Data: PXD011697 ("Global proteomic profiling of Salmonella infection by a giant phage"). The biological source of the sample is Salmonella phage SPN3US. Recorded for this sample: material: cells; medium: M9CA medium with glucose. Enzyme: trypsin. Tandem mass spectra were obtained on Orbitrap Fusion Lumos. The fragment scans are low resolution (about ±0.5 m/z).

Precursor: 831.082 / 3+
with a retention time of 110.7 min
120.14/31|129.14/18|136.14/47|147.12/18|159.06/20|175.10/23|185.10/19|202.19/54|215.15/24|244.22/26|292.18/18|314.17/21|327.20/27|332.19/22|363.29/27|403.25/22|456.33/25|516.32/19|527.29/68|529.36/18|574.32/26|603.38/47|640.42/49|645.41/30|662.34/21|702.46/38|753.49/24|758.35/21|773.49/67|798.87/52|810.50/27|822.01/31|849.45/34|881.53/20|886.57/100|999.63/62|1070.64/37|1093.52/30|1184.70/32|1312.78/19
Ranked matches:
- (+26)-GGSVEALLGAIYQLDEGDTNVSTR	80%
Precursor neutral mass: 2490.224 Da
Peak identities: y1 = 175.10, y3 = 363.29, y8 = 849.45, y10 = 1093.52, b4 = 327.20, b5 = 456.33, b6 = 527.29, b7 = 640.42, b8 = 753.49, b9 = 810.50, b10 = 881.53, b16^2 = 822.01, imm(Y) = 136.14